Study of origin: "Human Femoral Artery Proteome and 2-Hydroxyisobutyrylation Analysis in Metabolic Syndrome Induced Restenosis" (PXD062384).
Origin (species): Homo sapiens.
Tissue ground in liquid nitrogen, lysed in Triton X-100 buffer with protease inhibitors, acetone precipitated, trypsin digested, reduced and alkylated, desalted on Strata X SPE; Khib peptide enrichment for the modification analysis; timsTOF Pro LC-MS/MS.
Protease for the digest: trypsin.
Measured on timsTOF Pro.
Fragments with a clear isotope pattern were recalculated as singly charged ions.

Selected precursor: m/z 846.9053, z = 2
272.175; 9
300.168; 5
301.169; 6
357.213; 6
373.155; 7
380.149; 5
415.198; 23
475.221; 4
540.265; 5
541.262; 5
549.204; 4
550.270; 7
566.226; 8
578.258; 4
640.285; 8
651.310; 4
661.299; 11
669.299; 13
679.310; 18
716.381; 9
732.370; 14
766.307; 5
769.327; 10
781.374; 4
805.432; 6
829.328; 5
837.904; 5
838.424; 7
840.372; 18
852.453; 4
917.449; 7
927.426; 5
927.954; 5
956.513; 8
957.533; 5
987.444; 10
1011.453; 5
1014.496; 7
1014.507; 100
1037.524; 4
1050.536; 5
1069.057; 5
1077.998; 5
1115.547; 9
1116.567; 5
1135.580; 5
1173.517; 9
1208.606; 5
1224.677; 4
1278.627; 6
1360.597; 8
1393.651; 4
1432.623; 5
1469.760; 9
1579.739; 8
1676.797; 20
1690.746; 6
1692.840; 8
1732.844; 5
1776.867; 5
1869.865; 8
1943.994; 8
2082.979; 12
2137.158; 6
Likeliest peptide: IWDYTPGDC[+57.0215]SILPR (almost certain, 99%)
Mods: carbamidomethylation on C9
Calculated mass: 1691.7977 Da
Precursor error: -1.0 ppm
Intensity explained: 42%
Bonds covered: 7 of 13
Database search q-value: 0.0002
Protein: Sorbin and SH3 domain-containing protein 1 (SORBS1, Q9BX66)
Residues: 584-597
Taxon: Homo sapiens
Precursor neutral mass: 1691.796 Da
Order taken from the database: G7-L12, P13-R14
Labelled peaks: 1014.507 y9 | 415.198 b3 | 679.310 b5 | 661.299 b5-H2O | 272.175 y2 | 1115.547 y10 | 1579.739 y13 | 566.226 int WDYT | 550.270 a4 | 917.449 y8 | 1278.627 y11 | 837.904 parent-H2O²⁺ | 380.149 int DYT | 300.168 b2 | 1393.651 y12 | 781.374 y13-H2O²⁺ | 578.258 b4 | 651.310 a5